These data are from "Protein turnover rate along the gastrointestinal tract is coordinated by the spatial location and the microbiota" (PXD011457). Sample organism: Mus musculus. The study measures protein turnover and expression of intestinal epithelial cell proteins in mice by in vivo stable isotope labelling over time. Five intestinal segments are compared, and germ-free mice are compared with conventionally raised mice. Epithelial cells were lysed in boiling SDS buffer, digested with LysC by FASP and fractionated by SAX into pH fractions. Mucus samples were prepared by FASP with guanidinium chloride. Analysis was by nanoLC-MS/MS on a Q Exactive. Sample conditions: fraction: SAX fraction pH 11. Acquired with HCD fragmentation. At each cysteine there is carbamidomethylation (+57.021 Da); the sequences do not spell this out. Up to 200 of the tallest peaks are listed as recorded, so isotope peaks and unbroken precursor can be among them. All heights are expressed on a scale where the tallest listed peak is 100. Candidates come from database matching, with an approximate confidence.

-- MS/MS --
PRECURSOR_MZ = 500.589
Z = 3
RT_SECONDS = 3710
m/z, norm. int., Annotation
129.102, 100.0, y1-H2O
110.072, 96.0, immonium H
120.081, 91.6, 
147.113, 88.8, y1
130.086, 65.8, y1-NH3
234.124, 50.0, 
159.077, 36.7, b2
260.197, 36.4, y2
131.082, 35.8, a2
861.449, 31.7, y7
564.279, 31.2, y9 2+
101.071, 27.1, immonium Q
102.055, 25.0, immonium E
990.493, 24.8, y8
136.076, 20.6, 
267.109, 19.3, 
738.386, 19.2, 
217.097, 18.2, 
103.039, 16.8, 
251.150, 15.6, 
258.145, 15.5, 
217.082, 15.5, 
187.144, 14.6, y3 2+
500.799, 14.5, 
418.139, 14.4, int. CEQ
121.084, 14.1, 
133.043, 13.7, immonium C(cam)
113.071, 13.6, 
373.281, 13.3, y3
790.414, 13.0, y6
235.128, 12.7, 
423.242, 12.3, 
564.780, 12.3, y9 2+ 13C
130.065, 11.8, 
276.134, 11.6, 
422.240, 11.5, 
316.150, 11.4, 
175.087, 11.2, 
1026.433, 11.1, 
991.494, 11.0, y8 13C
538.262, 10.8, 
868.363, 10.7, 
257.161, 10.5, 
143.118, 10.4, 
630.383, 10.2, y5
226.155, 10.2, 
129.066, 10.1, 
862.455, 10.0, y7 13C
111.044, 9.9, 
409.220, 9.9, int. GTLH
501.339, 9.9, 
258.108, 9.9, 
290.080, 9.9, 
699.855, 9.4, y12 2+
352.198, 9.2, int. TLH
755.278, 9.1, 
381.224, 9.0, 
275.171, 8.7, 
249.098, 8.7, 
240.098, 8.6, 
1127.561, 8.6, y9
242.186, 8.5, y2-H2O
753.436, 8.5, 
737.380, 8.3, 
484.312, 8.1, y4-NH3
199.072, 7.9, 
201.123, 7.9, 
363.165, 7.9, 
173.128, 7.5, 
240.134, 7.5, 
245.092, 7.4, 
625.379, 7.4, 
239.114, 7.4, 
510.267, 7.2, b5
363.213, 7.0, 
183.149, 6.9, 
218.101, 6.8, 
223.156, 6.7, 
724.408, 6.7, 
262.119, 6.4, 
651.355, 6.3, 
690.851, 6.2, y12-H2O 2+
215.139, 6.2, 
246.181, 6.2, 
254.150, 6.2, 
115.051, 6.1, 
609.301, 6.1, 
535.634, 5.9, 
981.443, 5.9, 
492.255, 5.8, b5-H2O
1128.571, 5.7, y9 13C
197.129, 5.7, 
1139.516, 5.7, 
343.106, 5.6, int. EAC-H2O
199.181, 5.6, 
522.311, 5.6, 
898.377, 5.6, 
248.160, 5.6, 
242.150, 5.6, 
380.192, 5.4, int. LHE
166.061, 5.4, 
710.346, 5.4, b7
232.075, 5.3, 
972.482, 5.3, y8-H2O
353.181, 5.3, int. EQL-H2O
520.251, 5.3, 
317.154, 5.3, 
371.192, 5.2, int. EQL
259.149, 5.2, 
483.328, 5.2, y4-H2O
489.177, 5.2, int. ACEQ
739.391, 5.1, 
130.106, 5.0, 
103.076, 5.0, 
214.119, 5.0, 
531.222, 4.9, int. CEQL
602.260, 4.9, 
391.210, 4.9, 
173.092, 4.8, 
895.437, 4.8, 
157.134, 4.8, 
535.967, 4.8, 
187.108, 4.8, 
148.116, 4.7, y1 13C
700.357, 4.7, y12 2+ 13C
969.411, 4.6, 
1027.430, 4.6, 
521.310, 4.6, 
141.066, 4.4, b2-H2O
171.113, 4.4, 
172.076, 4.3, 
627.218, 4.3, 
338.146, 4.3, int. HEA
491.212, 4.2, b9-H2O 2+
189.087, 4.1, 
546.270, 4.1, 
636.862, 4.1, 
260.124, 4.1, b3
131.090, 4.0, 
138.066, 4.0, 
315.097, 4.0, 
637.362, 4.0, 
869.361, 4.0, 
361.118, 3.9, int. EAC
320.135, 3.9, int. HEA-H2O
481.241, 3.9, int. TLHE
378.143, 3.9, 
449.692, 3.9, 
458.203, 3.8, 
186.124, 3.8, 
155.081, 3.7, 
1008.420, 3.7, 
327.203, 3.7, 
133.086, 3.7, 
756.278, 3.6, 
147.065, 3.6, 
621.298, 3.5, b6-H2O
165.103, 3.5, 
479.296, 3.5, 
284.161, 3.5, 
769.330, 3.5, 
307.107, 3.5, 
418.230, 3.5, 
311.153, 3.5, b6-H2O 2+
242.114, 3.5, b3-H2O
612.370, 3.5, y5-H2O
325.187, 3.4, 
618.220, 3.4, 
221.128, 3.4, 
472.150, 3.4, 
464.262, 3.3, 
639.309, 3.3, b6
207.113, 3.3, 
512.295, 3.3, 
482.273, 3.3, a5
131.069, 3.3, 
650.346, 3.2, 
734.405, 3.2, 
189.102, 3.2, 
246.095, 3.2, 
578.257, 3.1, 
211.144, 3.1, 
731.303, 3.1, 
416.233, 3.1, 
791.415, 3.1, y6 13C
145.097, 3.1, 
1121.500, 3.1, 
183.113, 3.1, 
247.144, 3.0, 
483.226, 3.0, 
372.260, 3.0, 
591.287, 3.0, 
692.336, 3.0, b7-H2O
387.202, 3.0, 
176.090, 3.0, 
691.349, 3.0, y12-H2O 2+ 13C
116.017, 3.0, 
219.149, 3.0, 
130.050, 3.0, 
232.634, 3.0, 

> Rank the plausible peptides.
TGTLHEACEQLLK, 99%

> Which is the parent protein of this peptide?
Conserved oligomeric Golgi complex subunit 3 (Cog3, Q8CI04), residues 161 to 173.

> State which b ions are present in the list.
b2, b3, b5, b6 and b7.

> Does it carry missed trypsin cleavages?
No.